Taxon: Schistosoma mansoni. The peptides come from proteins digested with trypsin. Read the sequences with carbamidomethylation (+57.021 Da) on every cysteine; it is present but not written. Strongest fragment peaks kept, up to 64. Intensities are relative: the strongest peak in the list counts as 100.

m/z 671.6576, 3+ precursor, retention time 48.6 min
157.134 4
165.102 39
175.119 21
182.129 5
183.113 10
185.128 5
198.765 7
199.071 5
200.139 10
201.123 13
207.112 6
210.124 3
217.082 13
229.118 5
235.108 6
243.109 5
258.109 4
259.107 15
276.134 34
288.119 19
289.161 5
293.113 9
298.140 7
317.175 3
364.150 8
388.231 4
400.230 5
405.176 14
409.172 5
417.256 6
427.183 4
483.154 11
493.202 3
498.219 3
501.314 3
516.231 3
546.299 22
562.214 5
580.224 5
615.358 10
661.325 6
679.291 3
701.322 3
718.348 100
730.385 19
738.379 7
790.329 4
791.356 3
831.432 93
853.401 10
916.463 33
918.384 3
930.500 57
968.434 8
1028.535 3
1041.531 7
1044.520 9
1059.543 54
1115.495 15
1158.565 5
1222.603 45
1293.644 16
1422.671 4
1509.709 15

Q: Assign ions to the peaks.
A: [(175.119, "y(1)"), (417.256, "y(3)"), (546.299, "y(4)"), (661.325, "y(5)"), (718.348, "y(6)"), (831.432, "y(7)"), (930.500, "y(8)"), (1059.543, "y(9)"), (1222.603, "y(10)"), (1293.644, "y(11)"), (1509.709, "y(13)"), (276.134, "b(2)"), (405.176, "b(3)"), (791.356, "b(7)"), (400.230, "y(3)-NH3"), (701.322, "y(6)-NH3"), (1041.531, "y(9)-H2O"), (259.107, "b(2)-NH3"), (199.071, "SE-H2O internal"), (201.123, "EV-CO internal"), (207.112, "AY-CO internal"), (217.082, "SE internal"), (229.118, "EV internal"), (235.108, "AY internal"), (258.109, "QE internal"), (288.119, "SEA internal"), (293.113, "YE internal"), (364.150, "EAY internal")]

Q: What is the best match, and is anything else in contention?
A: FQEVSEAYEVLGDENKR, 99%